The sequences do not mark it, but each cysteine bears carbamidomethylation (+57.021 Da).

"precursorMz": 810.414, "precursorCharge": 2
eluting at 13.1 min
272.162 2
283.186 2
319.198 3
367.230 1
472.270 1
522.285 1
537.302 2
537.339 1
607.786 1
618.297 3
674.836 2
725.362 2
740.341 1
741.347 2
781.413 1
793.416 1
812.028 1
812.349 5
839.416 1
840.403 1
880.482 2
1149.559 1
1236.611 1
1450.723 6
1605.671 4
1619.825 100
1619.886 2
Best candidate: GITISTAHVEYETAK (0.90)
Formula: C71H114N18O25; Calculated mass: 1618.8203 Da; Intensity explained: 79%; From protein: Elongation factor Tu, mitochondrial (TUF1, P02992); Protein's organism: Saccharomyces cerevisiae; Observed mass: 1618.813 Da; Order not fixed by the main ion series: G1-I2, T6-H8, E10-E12, T13-K15
Labelled peaks: 272.162 b3 | 319.198 y3 | 367.230 b4-H2O | 472.270 b5 | 618.297 y11(2+) | 674.836 y12(2+) | 725.362 y13(2+) | 740.341 y6 | 781.413 b8 | 839.416 y7 | 880.482 b9 | 1619.825 precursor

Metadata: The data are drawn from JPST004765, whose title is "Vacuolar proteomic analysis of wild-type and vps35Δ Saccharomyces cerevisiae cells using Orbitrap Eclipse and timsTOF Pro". The sample comes from Saccharomyces cerevisiae. Sample details: strain: BY4741; material: isolated vacuoles; genotype: wild type; time: stationary phase. Proteins were subjected to digestion with trypsin.